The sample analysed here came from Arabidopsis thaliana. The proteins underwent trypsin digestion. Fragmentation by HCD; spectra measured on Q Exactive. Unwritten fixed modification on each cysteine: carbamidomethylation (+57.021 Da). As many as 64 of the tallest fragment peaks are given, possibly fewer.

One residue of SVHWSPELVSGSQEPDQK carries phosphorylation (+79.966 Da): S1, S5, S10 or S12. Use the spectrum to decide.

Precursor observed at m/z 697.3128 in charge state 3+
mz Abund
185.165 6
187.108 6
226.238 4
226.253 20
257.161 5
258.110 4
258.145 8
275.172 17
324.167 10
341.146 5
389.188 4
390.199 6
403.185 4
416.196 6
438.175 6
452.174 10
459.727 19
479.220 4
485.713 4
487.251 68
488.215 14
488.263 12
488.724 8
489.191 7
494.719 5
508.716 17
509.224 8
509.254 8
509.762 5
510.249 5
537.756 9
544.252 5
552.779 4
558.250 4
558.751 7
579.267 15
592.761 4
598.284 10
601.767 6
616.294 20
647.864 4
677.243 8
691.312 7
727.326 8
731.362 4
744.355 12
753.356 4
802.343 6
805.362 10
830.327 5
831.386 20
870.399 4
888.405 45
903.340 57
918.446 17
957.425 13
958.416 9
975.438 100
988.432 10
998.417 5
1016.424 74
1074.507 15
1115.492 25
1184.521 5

Assigned site S5: SVHWS(ph)PELVSGSQEPDQK. There is a fit between b2 at 187.108, b3 at 324.167 and b4 at 510.249 and S5, and none between b2 at 187.108, b3 at 324.167 and b4 at 510.249 and S1. On the basis of b7 at 903.340, y9 at 975.438 and b8 at 1016.424, the site that fits is S5, not S10. S5 fits b7 at 903.340, y9 at 975.438 and b8 at 1016.424; the alternative, S12, fails to.

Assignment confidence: 99%
Explained peaks: 975.438 is y9; 1016.424 is b8; 487.251 is y4; 903.340 is b7; 888.405 is y8; 1115.492 is b9; 616.294 is y5; 831.386 is y7; 459.727 is b8-H3PO4²⁺; 275.172 is y2; 918.446 is b8-H3PO4; 508.716 is b8²⁺; 1074.507 is y10; 579.267 is b5-H3PO4; 957.425 is y9-H2O; 744.355 is y6; 452.174 is b7²⁺; 988.432 is a8; 324.167 is b3; 805.362 is b7-H3PO4; 598.284 is y5-H2O; 537.756 is y10²⁺; 958.416 is y9-NH3; 258.145 is y2-NH3; 677.243 is b5; 727.326 is y6-NH3; 691.312 is precursor-H2O³⁺; 416.196 is y7²⁺; 802.343 is b14²⁺; 601.767 is b10²⁺; 187.108 is b2; 390.199 is y3; 257.161 is y2-H2O; 341.146 is internal PDQ; 510.249 is b4; 998.417 is b8-H2O; 1184.521 is b10-H2O; 479.220 is y9-H2O²⁺; 403.185 is b7-H3PO4²⁺; 558.250 is b9²⁺; 592.761 is b10-H2O²⁺; 552.779 is b10-H3PO4²⁺; 753.356 is b14-H3PO4²⁺; 258.110 is internal QE; 870.399 is y8-H2O